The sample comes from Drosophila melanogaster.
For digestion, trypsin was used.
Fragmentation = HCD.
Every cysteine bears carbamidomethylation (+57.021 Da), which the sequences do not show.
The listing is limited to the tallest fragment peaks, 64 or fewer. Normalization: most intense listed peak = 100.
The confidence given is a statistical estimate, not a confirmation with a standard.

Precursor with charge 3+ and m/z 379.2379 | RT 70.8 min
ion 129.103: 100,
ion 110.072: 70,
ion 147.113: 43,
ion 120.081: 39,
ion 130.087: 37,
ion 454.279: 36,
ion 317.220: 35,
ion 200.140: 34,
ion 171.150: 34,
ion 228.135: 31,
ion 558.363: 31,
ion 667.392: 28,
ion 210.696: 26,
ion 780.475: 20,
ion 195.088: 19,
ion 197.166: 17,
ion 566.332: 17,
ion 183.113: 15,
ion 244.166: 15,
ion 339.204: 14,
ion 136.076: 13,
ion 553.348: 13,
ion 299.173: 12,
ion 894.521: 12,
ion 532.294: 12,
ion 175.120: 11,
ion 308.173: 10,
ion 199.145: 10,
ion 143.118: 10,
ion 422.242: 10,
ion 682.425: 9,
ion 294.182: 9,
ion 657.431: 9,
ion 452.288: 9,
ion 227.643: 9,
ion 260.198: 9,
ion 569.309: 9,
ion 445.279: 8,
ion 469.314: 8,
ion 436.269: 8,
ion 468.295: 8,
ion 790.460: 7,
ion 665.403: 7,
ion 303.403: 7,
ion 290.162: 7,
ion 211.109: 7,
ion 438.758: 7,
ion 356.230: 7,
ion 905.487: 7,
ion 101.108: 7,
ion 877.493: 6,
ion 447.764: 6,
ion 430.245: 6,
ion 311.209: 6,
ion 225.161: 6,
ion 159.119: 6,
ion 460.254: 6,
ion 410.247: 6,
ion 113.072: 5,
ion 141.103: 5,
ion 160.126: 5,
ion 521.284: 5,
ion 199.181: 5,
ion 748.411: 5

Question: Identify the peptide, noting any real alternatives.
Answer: KLNLNVHGLK
Confidence: firm

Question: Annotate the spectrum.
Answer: {"101.108": "a1", "110.072": "immonium H", "129.103": "y1-H2O", "130.087": "y1-NH3", "147.113": "y1", "195.088": "int HG", "200.140": "int LN-CO", "225.161": "b2-NH3", "227.643": "y4(2+)", "228.135": "int LN", "260.198": "y2", "308.173": "int HGL", "317.220": "y3", "339.204": "b3-NH3", "356.230": "b3", "410.247": "b7(2+)", "430.245": "b8-NH3(2+)", "436.269": "y4-H2O", "438.758": "b8(2+)", "447.764": "y8(2+)", "452.288": "b4-NH3", "454.279": "y4", "469.314": "b4", "553.348": "y5", "566.332": "b5-NH3", "665.403": "b6-NH3", "667.392": "y6", "682.425": "b6", "780.475": "y7", "877.493": "y8-NH3", "894.521": "y8"}